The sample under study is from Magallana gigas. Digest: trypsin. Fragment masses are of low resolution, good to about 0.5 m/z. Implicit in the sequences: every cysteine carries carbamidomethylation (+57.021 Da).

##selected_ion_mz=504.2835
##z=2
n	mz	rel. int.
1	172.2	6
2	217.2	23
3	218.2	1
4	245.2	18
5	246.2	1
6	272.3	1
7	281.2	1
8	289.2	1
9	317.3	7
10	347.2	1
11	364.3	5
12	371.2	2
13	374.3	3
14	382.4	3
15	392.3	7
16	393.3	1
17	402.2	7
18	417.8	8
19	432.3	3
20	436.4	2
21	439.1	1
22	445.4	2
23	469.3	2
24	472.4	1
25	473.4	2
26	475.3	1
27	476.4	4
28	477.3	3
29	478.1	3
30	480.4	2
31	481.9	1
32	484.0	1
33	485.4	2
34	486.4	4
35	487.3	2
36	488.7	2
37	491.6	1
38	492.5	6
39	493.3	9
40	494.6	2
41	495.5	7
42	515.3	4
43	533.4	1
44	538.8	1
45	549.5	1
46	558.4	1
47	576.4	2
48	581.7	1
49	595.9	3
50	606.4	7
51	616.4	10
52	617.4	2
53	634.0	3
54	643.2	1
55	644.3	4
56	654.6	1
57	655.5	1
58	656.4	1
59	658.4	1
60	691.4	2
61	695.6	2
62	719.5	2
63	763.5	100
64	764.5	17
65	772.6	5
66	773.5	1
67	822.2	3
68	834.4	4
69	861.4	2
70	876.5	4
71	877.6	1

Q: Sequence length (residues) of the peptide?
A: Residue count: 9.

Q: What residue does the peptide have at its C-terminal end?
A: K (lysine).

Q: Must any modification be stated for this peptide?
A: No modifications to list.

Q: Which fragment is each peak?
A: 317.3 -> y3 | 432.3 -> y4 | 616.4 -> y6 | 763.5 -> y7 | 382.4 -> y7++ | 876.5 -> y8 | 245.2 -> b2 | 392.3 -> b3 | 576.4 -> b5 | 485.4 -> y5-H2O | 486.4 -> y5-NH3 | 374.3 -> b3-H2O | 217.2 -> a2 | 364.3 -> a3 | 495.5 -> precursor-H2O++ | 393.3 -> b3 isotope | 617.4 -> y6 isotope | 764.5 -> y7 isotope | 877.6 -> y8 isotope

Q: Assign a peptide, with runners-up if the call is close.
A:
  MIFLADLGK (confident)

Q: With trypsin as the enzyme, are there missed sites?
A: There are none.

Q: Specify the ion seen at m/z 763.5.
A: The ion y7 gives the peak at m/z 763.5; it corresponds to the last 7 residues (FLADLGK), charge 1+.